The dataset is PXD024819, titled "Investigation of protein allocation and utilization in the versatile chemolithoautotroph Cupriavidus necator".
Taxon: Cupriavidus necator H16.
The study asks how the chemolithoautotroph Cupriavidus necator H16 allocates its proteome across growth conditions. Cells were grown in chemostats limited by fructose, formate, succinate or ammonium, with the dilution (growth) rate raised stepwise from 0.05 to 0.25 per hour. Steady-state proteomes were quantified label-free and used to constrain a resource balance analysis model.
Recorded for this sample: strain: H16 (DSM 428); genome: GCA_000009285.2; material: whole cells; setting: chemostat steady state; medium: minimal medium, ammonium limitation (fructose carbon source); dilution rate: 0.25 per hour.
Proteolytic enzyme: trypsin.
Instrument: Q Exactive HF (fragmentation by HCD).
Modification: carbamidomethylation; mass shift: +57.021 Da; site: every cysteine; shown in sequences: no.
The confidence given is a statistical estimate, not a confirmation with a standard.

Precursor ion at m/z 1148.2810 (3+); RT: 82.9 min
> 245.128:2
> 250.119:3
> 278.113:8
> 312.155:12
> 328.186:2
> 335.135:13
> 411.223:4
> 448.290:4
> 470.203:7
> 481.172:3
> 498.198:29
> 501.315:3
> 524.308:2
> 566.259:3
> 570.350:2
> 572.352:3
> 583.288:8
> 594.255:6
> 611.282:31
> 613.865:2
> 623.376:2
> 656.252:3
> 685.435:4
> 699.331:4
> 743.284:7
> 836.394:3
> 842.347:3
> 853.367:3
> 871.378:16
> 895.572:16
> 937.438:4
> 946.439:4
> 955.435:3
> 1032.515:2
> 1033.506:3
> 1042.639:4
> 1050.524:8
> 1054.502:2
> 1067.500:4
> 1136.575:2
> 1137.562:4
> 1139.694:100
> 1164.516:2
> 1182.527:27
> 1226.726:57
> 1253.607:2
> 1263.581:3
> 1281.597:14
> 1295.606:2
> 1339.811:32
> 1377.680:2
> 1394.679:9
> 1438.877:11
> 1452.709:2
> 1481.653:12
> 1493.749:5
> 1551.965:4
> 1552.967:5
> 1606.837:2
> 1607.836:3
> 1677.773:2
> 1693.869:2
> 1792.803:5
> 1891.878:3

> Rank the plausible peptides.
NYGYIPQTLSGDGDPVDVLVLSPFPILAGAVVR, 99%

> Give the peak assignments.
y5: 501.315
y6: 572.352
y7: 685.435
y9: 895.572
y9++: 448.290
y10: 1042.639
y11: 1139.694
y11++: 570.350
y12: 1226.726
y12++: 613.865
y13: 1339.811
y14: 1438.877
y15: 1551.965
b2: 278.113
b3: 335.135
b4: 498.198
b5: 611.282
b7: 836.394
b8: 937.438
b9: 1050.524
b10: 1137.562
b14: 1481.653
b16: 1677.773
b17: 1792.803
b18: 1891.878
b4-NH3: 481.172
b5-NH3: 594.255
b9-H2O: 1032.515
b9-NH3: 1033.506
a2: 250.119
a4: 470.203
a5: 583.288
PF internal: 245.128
DPV internal: 312.155
DVL internal: 328.186
PVDV internal: 411.223
PVDVL internal: 524.308
PVDVLV internal: 623.376
y15 iso1: 1552.967